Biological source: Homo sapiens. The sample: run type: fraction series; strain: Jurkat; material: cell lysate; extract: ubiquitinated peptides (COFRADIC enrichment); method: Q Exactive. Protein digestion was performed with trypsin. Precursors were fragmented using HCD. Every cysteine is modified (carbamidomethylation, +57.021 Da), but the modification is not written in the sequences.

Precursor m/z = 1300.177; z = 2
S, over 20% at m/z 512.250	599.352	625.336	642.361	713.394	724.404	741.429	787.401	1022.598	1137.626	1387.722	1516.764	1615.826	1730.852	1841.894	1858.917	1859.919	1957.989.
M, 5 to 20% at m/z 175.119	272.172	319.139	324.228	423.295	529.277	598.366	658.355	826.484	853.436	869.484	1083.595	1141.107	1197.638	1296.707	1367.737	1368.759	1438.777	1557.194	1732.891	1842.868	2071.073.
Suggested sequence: FGNPLLVQDVESYDPVLNPVLN(+0.98)R
Confidence: 0.90
Other possibilities: FGNPLLVQDVESYDPVLN(+0.98)PVLNR, probability 0.10
The site of the modification is ambiguous.
Formula: C118H183N29O37 | Theoretical neutral mass: 2598.3330 Da | Intensity explained: 80% | Source protein: Cytoplasmic dynein 1 heavy chain 1 (DYNC1H1, Q14204) | Observed mass: 2598.339 Da
Fragment ions (top candidate):
175.119	y(1)
319.139	b(3)
324.228	PLL internal
423.295	PLLV internal
512.250	b(5)-NH3
529.277	b(5)
599.352	y(5)
625.336	b(6)-NH3
642.361	b(6)
713.394	y(6)
724.404	b(7)-NH3
741.429	b(7)
826.484	y(7)
869.484	b(8)
1022.598	y(9)
1137.626	y(10)
1141.107	y(20)^2+
1387.722	y(12)
1516.764	y(13)
1615.826	y(14)
1730.852	y(15)
1841.894	y(16)-NH3
1858.917	y(16)
1859.919	y(16) isotope
1957.989	y(17)
2071.073	y(18)